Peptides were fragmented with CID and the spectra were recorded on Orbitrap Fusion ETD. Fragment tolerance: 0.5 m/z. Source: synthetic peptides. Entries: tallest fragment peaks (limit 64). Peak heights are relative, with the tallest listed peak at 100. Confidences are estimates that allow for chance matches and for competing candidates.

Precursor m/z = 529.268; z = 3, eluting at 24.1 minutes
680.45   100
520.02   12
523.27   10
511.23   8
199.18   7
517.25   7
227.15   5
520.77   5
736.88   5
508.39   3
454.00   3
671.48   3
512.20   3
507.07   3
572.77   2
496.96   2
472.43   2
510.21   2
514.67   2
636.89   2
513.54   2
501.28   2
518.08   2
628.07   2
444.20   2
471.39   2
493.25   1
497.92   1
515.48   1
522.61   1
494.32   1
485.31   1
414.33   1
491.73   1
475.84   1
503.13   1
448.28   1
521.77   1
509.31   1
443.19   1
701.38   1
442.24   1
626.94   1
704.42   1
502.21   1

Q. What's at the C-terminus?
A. It is cysteine (C).

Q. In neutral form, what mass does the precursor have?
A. 1584.782 Da, where the mass equals 3 times (m/z − 1.00728).

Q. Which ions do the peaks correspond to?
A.
| m/z | ion |
|---|---|
| 508.39 | y8(2+) |
| 572.77 | y9(2+) |
| 636.89 | y10(2+) |
| 680.45 | y11(2+) |
| 454.00 | y11(3+) |
| 736.88 | y12(2+) |
| 227.15 | b2 |
| 671.48 | y11-18(2+) |
| 199.18 | a2 |
| 523.27 | precursor-18(3+) |

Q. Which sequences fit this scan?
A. LISQEALLHQHHC[+57.0215]
How sure: high, 99%

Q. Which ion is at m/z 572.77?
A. The signal at m/z 572.77 corresponds to y9(2+), namely the last 9 residues (EALLHQHHC), charge 2+.

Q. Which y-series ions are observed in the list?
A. y8, y9, y10, y11 and y12.